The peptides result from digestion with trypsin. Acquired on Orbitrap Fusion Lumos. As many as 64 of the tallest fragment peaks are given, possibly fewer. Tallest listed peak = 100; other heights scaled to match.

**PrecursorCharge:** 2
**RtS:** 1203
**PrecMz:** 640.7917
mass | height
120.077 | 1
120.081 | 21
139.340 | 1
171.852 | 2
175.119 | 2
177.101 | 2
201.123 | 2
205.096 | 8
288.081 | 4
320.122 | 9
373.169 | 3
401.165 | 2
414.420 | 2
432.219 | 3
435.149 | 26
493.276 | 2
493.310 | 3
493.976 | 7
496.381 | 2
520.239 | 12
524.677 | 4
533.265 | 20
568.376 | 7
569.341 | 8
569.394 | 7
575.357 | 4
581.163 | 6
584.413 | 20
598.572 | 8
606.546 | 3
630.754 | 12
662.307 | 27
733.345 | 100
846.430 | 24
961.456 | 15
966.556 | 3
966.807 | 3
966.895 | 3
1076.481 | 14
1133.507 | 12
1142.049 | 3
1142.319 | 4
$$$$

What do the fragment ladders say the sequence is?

The uncharged mass of the precursor at m/z 640.7917 (2+) is 1279.569 Da.

y fragments, read from the C-terminus, starting with one water and one proton (19.018):
y1 175.119: +156.101 = R
y3 432.219: +257.100 = a gap (could be A + W, or E + Q, in either order)
y4 533.265: +101.046 = T
y5 662.307: +129.042 = E
y6 733.345: +71.038 = A
y7 846.430: +113.085 = L/I
y8 961.456: +115.026 = D
y9 1076.481: +115.025 = D
y10 1133.507: +57.026 = G
Between the last y ion and the whole peptide (MH+): 147.07 = F

b ladder from the N-terminus, baseline proton = 1.007:
b2 205.096: +204.089 = a gap (could be F + G, in either order)
b3 320.122: +115.026 = D
b4 435.149: +115.027 = D

So far the sequence reads FGDDLAET[257.100 Da]R, with masses in place of the unread parts. Leu and Ile weigh the same, so both are written L.

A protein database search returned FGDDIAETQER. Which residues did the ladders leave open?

Gap 257.100 -> QE (257.101)
Whole peptide: calculated 1279.568 Da, measured 1279.569.

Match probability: 99%
Matched peaks:
120.081: Imm-F
175.119: y1
177.101: a2
205.096: b2
288.081: int GDD
320.122: b3
401.165: int GDDI
432.219: y3
435.149: b4
533.265: y4
662.307: y5
733.345: y6
846.430: y7
961.456: y8
1076.481: y9
1133.507: y10